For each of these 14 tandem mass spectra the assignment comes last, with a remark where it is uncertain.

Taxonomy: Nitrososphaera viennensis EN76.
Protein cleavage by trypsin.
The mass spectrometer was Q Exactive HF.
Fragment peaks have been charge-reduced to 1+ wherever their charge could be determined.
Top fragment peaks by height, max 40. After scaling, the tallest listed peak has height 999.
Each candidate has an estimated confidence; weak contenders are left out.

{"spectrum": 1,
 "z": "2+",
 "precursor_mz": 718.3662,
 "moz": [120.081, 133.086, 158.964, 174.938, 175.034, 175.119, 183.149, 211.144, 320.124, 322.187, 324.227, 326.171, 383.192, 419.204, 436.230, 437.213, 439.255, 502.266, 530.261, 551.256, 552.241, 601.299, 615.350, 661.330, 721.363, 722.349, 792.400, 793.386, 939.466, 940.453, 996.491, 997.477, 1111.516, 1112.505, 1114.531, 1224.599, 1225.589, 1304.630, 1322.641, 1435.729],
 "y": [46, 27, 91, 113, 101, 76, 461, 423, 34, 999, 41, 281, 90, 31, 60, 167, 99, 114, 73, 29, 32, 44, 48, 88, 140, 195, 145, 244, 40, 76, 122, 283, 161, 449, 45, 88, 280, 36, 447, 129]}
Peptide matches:
  LPLDGFAGIDN[Deamidated]FR (high)
Modified residues: deamidation on N11
Peak identities:
120.08  Imm-F
175.12  y1
183.15  a2
211.14  b2
320.12  internal DGF
322.19  y2
324.23  b3
326.17  internal PLD
383.19  internal PLDG
419.20  y3-H2O
437.21  y3
439.26  b4
530.26  internal PLDGF
552.24  y4
601.30  internal PLDGFA
722.35  y6
793.39  y7
940.45  y8
997.48  y9
1112.51  y10
1114.53  b11
1225.59  y11
1304.63  y12-H2O
1322.64  y12
1435.73  parent

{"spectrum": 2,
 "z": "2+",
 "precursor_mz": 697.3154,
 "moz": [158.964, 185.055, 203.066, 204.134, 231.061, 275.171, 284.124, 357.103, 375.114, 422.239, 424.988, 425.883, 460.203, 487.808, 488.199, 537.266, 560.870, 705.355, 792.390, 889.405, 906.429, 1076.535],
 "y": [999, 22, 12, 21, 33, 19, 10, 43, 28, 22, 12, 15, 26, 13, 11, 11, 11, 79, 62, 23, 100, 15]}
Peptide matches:
  N[Deamidated]DSGINSPADFAGK (high)
Modified residues: deamidation on N1
Peak identities:
203.07  a2
204.13  y2
231.06  b2
275.17  y3
284.12  internal PAD
357.10  b4-H2O
375.11  b4
422.24  y4
460.20  a5
488.20  b5
537.27  y5
705.36  y7
792.39  y8
889.41  y9-NH3
906.43  y9
1076.54  y11

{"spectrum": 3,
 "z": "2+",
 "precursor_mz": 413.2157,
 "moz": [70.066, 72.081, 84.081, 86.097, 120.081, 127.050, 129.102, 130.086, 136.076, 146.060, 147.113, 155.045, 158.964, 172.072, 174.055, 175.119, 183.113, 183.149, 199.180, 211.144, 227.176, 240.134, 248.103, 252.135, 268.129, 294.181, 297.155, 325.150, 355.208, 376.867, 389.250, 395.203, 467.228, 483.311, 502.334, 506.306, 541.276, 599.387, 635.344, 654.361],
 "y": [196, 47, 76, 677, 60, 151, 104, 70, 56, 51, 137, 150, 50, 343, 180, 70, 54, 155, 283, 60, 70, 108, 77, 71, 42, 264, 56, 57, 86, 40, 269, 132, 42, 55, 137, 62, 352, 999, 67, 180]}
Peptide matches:
  GNLGW[Trp->Kynurenin]FK (fairly high)
Modified residues: oxidation to kynurenine on W5
Peak identities:
84.08  Imm-K-NH3
86.10  Imm-L/I
120.08  Imm-F
129.10  y1-H2O
130.09  y1-NH3
147.11  y1
155.05  b2-NH3
172.07  b2
268.13  b3-NH3
294.18  y2
325.15  b4-NH3
467.23  y3-NH3
541.28  y4
654.36  y5

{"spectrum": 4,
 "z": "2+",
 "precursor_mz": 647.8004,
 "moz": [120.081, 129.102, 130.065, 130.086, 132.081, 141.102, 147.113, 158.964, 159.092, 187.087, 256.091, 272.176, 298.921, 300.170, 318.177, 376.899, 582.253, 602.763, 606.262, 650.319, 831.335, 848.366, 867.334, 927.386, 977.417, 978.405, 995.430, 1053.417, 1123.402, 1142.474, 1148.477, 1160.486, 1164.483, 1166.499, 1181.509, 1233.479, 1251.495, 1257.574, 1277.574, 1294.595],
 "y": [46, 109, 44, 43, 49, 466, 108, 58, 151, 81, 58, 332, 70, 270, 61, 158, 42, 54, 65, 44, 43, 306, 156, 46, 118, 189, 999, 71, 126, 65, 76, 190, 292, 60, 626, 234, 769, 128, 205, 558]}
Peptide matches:
  IWFNQHEGNK plus a sodium ion in place of a proton (+21.982 Da), site not determined (fairly high)
Peak identities:
120.08  Imm-F
129.10  y1-H2O
130.09  y1-NH3
147.11  y1
159.09  Imm-W
272.18  a2
300.17  b2
318.18  y3
582.25  y9-H2O++
606.26  y5
831.34  y7-NH3
848.37  y7
977.42  b7
978.41  y8-NH3
995.43  y8
1148.48  b9
1164.48  y9-NH3
1181.51  y9
1294.60  parent

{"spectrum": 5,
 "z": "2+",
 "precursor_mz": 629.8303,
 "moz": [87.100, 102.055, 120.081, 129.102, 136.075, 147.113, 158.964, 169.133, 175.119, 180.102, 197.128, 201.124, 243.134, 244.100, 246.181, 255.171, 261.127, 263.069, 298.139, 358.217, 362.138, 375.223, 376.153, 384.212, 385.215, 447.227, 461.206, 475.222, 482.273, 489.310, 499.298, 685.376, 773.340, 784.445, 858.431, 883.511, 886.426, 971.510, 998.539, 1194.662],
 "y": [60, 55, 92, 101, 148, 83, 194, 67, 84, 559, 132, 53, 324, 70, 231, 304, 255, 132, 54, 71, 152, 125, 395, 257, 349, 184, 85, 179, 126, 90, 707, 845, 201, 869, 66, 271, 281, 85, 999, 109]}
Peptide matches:
  IM[Oxidation]DVVWPGGIR (fairly high)
Modified residues: oxidation on M2
Peak identities:
175.12  y1
197.13  b2-CH4SO
261.13  b2
263.07  internal M[Oxidation]D
362.14  internal M[Oxidation]DV
376.15  b3
384.21  y7-NH3++
385.22  y4-NH3
447.23  a4
461.21  internal M[Oxidation]DVV
475.22  b4
482.27  y5-NH3
499.30  y5
685.38  y6
784.45  y7
883.51  y8
998.54  y9

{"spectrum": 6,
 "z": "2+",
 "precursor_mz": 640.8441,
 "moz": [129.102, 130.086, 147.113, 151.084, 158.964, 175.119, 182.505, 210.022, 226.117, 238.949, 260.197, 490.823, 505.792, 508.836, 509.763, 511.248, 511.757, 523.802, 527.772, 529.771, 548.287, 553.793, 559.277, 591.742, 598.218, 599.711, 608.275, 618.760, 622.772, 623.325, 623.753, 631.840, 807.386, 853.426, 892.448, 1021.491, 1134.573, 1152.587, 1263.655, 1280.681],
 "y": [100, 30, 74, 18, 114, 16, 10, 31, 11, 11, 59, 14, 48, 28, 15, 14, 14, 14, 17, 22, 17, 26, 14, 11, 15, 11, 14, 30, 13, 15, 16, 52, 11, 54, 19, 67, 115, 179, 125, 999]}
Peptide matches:
  KGNKAEIEELK with a sodium ion in place of a proton (+21.982 Da); the site is not settled (fairly high)
Peak identities:
129.10  y1-H2O
130.09  y1-NH3
147.11  y1
260.20  y2
511.25  b9++
548.29  y9++
559.28  b10-NH3++
631.84  parent-H2O++
853.43  y7
892.45  b8
1021.49  b9
1134.57  b10
1152.59  y10
1280.68  parent

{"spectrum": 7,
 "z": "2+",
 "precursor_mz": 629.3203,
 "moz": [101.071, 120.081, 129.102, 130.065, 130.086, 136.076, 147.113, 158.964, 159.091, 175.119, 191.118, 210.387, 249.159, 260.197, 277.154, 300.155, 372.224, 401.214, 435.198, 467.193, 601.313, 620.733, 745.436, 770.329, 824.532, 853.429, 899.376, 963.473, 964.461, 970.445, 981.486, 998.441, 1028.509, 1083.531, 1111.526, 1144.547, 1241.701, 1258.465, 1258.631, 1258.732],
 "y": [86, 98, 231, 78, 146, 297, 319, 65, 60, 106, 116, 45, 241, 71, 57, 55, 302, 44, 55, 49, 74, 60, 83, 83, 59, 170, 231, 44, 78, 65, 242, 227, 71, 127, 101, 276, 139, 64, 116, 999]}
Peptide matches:
  LYQDIDEVIK, carrying a sodium ion in place of a proton (+21.982 Da) at an undetermined site (fairly high)
Peak identities:
101.07  Imm-Q
129.10  y1-H2O
130.09  y1-NH3
136.08  Imm-Y
147.11  y1
249.16  a2
260.20  y2
277.15  b2
770.33  b6
853.43  y7
899.38  b7
963.47  y8-H2O
964.46  y8-NH3
970.45  a8
981.49  y8
998.44  b8
1083.53  a9
1111.53  b9
1144.55  y9

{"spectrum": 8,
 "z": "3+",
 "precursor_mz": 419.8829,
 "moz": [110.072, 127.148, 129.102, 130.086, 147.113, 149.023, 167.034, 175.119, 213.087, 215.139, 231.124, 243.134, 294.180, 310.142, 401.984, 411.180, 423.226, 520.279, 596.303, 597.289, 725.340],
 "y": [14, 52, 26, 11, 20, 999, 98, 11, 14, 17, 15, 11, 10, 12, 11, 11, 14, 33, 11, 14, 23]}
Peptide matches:
  M[Oxidation]KHPDLPLM[Dioxidation]K (low)
Peak identities:
110.07  Imm-H
129.10  y1-H2O
130.09  y1-NH3
147.11  y1
310.14  y2
423.23  y3
520.28  y4

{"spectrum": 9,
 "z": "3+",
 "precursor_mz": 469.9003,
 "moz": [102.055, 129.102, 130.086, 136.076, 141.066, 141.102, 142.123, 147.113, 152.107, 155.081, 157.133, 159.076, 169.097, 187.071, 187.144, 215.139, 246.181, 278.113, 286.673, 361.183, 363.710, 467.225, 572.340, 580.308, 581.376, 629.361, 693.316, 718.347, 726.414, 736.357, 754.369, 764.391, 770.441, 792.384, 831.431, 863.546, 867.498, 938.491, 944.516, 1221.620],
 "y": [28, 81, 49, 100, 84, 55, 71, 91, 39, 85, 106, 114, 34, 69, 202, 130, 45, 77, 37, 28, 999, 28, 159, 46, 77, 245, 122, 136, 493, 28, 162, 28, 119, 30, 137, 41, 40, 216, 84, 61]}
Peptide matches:
  GEGGYLIN[Deamidated]NKGER (low)
  GEGGYLINN[Deamidated]KGER (low)
Peak identities for the leading candidate:
102.06  Imm-E
136.08  Imm-Y
159.08  a2
187.07  b2
361.18  y3
718.35  y6
831.43  y7
944.52  y8
1221.62  y11

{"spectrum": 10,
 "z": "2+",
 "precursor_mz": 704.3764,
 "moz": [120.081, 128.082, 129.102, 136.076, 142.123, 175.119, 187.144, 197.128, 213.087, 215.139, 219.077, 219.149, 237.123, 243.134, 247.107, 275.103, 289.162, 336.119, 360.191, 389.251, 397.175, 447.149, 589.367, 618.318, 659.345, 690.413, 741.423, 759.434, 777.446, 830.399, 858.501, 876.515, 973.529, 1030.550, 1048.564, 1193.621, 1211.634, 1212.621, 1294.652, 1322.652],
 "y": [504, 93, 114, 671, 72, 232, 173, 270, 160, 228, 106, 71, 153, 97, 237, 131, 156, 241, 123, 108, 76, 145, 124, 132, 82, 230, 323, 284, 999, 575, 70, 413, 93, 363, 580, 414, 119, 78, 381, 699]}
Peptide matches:
  ITYGD[Dehydrated]VSTSITLR (fairly high)
Modified residues: dehydration on D5
Peak identities:
136.08  Imm-Y
175.12  y1
187.14  a2
197.13  b2-H2O
215.14  b2
360.19  b3-H2O
389.25  y3
589.37  y5
690.41  y6
759.43  y7-H2O
777.45  y7
858.50  y8-H2O
876.52  y8
973.53  y9
1030.55  y10
1193.62  y11
1294.65  y12

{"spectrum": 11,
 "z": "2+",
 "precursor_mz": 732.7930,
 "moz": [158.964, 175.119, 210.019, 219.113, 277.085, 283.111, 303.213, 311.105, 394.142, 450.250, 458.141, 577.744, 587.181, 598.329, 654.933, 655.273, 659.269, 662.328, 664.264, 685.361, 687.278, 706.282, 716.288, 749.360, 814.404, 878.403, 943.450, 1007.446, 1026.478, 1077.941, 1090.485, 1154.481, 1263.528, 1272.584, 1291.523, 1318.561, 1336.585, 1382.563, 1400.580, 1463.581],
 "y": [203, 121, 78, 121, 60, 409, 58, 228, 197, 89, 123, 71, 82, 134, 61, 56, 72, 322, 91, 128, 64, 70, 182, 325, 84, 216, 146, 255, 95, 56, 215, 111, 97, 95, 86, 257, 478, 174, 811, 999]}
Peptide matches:
  MYM[Dioxidation]EESPDM[Oxidation]KR (medium)
  M[Dioxidation]YMEESPDM[Oxidation]KR (very low)
Peak identities for the leading candidate:
175.12  y1
303.21  y2
450.25  y3
458.14  b3
587.18  b4
598.33  y5-CH4SO
662.33  y5
685.36  y6-CH4SO
749.36  y6
814.40  y7-CH4SO
878.40  y7
943.45  y8-CH4SO
1007.45  y8

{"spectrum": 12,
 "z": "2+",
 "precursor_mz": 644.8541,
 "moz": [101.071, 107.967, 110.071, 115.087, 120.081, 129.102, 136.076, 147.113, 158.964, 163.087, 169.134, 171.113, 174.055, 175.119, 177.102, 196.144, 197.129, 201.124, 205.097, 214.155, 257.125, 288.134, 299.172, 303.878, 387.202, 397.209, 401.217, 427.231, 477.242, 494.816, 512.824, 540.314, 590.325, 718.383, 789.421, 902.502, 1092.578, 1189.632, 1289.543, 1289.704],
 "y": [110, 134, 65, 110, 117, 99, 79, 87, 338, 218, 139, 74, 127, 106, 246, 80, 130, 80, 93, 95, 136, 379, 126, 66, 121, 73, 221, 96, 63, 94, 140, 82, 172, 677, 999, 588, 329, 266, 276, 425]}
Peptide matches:
  VPW[Trp->Kynurenin]LAGAISSQR (fairly high)
Modified residues: oxidation to kynurenine on W3
Peak identities:
101.07  Imm-Q
169.13  a2
175.12  y1
197.13  b2
201.12  internal IS
288.13  internal PW[Trp->Kynurenin]
387.20  b3
401.22  internal PW[Trp->Kynurenin]L
477.24  y4
590.33  y5
718.38  y7
789.42  y8
902.50  y9
1092.58  y10
1189.63  y11

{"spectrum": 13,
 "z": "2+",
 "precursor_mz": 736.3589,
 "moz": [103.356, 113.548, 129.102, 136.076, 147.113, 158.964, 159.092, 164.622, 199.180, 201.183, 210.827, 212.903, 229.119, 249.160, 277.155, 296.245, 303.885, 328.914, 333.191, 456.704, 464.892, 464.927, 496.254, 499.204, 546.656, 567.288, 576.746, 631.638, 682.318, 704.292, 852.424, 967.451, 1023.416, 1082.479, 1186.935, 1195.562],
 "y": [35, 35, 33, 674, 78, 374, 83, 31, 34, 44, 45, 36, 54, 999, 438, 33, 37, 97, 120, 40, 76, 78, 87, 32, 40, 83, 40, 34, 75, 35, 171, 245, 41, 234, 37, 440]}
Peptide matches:
  YILDN[Deamidated]GLDAYWK (high)
Modified residues: deamidation on N5
Peak identities:
129.10  y1-H2O
136.08  Imm-Y
147.11  y1
159.09  Imm-W
229.12  internal LD
249.16  a2
277.16  b2
333.19  y2
496.25  y3
567.29  y4
682.32  y5
852.42  y7
967.45  y8
1082.48  y9
1195.56  y10

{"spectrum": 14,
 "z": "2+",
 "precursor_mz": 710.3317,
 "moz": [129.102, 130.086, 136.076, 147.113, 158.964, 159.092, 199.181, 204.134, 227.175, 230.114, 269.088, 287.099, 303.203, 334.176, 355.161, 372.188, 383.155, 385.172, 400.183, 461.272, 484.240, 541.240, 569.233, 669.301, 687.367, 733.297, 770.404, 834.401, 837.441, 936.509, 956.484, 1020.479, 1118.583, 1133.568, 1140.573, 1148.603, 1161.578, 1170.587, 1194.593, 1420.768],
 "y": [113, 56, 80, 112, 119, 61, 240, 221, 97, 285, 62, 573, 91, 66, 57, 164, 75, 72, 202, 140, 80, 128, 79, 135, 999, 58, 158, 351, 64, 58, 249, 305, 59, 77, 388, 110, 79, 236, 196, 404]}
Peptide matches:
  N[Deamidated]GNLWM[Oxidation]PESAVGK (medium)
  NGN[Deamidated]LWM[Oxidation]PESAVGK (very low)
Peak identities for the leading candidate:
129.10  y1-H2O
130.09  y1-NH3
147.11  y1
159.09  Imm-W
204.13  y2
269.09  b3-H2O
287.10  b3
303.20  y3
372.19  a4
383.16  b4-NH3
385.17  internal PESA
400.18  b4
461.27  y5
484.24  internal PESAV
569.23  b5-NH3
669.30  b6-CH4SO
687.37  y7
733.30  b6
770.40  y8-CH4SO
834.40  y8
956.48  y9-CH4SO
1020.48  y9
1133.57  y10